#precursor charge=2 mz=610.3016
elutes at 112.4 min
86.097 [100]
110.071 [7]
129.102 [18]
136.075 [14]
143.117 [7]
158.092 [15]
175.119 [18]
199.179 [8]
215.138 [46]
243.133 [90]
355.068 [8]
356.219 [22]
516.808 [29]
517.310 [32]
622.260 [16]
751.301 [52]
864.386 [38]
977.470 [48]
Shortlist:
- LELLEC(cam)EGTR - 0.50
- LELIEC(cam)EGTR - 0.50
The I/L forms fit the peaks equally well.
Neutral mass: 1218.589 Da
Assignments for the leading candidate: immonium L/I 86.097, y1-NH3 158.092, y1 175.119, a2 215.138, b2 243.133, b3 356.219, y5 622.260, y6 751.301, y7 864.386, y8 977.470

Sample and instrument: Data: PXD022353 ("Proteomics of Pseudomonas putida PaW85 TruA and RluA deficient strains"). The biological source of the sample is Pseudomonas putida KT2440. The sample: strain: PaW85 (KT2440 isogenic); material: whole cells; genotype: wild type; medium: M9 glucose + casamino acids; time: mid-log phase. Digestion enzyme: trypsin. These spectra were measured on LTQ Orbitrap XL.